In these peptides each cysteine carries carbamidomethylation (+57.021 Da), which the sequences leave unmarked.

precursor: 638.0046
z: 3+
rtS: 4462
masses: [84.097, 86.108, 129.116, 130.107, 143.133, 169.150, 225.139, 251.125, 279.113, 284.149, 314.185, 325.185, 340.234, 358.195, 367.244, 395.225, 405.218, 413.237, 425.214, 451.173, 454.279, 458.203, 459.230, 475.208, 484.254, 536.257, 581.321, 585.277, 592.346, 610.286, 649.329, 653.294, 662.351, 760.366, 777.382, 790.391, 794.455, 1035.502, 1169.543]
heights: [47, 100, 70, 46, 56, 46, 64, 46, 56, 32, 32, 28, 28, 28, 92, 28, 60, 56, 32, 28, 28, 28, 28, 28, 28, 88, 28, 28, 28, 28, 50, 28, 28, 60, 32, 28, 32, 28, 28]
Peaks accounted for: 405.218: y4; 536.257: y5 +M; 649.329: y6 +L; 777.382: y7 +Q; 413.237: b4; 760.366: y7-NH3; 1035.502: y9-H2O; 395.225: b4-H2O
Best hit: ELGIAFIDYLQLMSGNK
Confidence: 0.90
Modifications: none
Formula: C87H138N20O26S
Calculated monoisotopic mass: 1910.9812 Da
Matched intensity: 25%
Cleavages seen: 5 of 16
Source protein: Replicative DNA helicase DnaB (dnaB, Q9ZJM5)
Residues: 306-322
Species: Helicobacter pylori

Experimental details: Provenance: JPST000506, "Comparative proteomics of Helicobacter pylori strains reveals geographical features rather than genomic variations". Recorded for this sample: organism: Helicobacter pylori. The proteins had been digested by trypsin.